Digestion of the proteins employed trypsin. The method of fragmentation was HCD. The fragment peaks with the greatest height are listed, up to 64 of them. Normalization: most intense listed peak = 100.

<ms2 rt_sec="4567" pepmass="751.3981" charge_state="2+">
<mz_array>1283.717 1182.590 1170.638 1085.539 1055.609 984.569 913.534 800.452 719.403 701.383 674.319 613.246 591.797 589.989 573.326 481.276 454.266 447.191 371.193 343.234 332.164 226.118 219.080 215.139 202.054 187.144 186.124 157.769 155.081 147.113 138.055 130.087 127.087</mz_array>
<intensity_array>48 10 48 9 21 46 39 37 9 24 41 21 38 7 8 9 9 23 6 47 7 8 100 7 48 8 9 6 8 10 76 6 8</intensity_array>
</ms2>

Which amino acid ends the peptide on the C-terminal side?
K, lysine.

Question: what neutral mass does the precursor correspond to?
M = (m/z − 1.00728) × 2 = 1500.782 Da.

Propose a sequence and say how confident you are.
  AM(ox)LDAALVQTEPVK, 99%

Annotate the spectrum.
* 147.113 = y1 +K
* 343.234 = y3 +PV
* 573.326 = y5 +TE
* 701.383 = y6 +Q
* 800.452 = y7 +V
* 913.534 = y8 +L
* 984.569 = y9 +A
* 1055.609 = y10 +A
* 1170.638 = y11 +D
* 1283.717 = y12 +L
* 219.080 = b2 +AM(ox)
* 332.164 = b3 +L
* 447.191 = b4 +D
* 130.087 = y1-NH3
* 454.266 = y4-H2O
* 155.081 = b2-CH4SO
* 719.403 = parent-CH4SO++
* 371.193 = int. LDAA

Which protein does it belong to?
Pleckstrin homology domain-containing family A member 5 (PLEKHA5, Q9HAU0), residues 262 to 275.

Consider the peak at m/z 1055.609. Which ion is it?
m/z 1055.609 represents y10, namely the last 10 residues (AALVQTEPVK), charge 1+.

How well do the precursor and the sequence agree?
A theoretical m/z of 751.4002 puts the error at -2.8 ppm.

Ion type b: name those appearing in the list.
b2, b3 and b4.